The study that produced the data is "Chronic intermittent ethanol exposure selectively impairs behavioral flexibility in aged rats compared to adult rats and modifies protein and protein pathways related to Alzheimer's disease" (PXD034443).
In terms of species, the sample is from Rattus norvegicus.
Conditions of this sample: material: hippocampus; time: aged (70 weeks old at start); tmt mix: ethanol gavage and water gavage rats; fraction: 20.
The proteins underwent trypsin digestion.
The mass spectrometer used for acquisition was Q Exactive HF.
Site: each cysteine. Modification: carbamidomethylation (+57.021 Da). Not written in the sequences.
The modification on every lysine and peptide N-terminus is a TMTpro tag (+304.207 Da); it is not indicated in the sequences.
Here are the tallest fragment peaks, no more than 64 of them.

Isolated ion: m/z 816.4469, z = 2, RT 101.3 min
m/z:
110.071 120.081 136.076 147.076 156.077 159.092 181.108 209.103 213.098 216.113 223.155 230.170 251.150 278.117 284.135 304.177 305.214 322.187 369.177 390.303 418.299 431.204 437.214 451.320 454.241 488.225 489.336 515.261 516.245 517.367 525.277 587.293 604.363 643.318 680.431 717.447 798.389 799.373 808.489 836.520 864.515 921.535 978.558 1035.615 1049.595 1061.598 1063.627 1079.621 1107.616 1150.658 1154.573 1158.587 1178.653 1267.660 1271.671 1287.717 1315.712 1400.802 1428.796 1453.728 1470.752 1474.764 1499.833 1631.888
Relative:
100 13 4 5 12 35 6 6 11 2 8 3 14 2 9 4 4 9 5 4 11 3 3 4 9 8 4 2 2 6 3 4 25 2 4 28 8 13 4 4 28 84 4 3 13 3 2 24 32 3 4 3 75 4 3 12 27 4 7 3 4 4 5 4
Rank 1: LADLFGWAHLAN
Confidence: 99%
Other possibilities: none in contention
Modified residues: only the fixed ones | Calculated mass: 1630.8792 Da | Share of listed intensity explained: 78% | Cleavages seen: 11 of 11 | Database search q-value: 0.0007 | Organism: Rattus norvegicus | Stretches of unproven order: none
Ions assigned: 110.071 (immonium H) | 120.081 (immonium F) | 159.092 (immonium W) | 181.108 (internal AH-28) | 209.103 (internal AH) | 223.155 (internal HL-28) | 251.150 (internal HL) | 305.214 (tag ion) | 322.187 (internal AHL) | 390.303 (a1) | 418.299 (b1) | 437.214 (y4-17) | 454.241 (y4) | 489.336 (b2) | 525.277 (y5) | 604.363 (b3) | 717.447 (b4) | 836.520 (a5) | 864.515 (b5) | 921.535 (b6) | 1079.621 (a7) | 1107.616 (b7) | 1150.658 (a8) | 1178.653 (b8) | 1287.717 (a9) | 1315.712 (b9) | 1400.802 (a10) | 1428.796 (b10) | 1499.833 (b11) | 1631.888 (p)